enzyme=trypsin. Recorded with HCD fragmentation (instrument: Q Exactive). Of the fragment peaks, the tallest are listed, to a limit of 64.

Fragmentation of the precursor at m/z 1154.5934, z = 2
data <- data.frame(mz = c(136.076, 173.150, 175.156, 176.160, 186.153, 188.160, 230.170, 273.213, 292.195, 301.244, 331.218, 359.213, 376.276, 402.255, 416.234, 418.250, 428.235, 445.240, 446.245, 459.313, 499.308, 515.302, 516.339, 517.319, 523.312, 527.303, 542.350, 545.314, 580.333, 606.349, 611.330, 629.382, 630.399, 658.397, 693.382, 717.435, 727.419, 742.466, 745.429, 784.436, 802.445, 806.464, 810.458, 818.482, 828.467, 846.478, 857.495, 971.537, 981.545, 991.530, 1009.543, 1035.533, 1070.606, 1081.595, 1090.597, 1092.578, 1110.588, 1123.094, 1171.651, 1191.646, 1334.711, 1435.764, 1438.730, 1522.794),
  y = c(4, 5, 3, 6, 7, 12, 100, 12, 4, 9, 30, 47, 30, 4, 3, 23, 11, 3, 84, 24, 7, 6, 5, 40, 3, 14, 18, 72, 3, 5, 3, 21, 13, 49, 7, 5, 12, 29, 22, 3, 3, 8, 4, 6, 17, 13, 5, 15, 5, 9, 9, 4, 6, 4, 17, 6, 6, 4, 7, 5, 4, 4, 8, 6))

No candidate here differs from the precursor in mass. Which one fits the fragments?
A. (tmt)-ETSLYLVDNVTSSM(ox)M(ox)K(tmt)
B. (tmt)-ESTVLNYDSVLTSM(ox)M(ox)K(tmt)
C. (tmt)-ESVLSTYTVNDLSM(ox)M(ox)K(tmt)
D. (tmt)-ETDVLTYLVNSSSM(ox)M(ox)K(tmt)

Answer: C
The b and y ion matches total 3 for A, 4 for B, 11 for C and 3 for D.

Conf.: very strong
Assigned peaks: 136.076 (imm. Y), 230.170 (tag ion), 331.218 (a1+), 359.213 (b1+), 376.276 (y1+), 418.250 (a2+), 428.235 (b2-H2O+), 446.245 (b2+), 459.313 (y2-CH4SO+), 517.319 (a3+), 523.312 (y2+), 527.303 (b3-H2O+), 545.314 (b3+), 606.349 (y3-CH4SO+), 630.399 (a4+), 658.397 (b4+), 693.382 (y4-CH4SO+), 717.435 (a5+), 727.419 (b5-H2O+), 745.429 (b5+), 806.464 (y5-CH4SO+), 818.482 (a6+), 828.467 (b6-H2O+), 846.478 (b6+), 981.545 (a7+), 991.530 (b7-H2O+), 1009.543 (b7+), 1035.533 (y7-CH4SO+), 1092.578 (b8-H2O+), 1110.588 (b8+), 1191.646 (b9-H2O+), 1438.730 (b11+)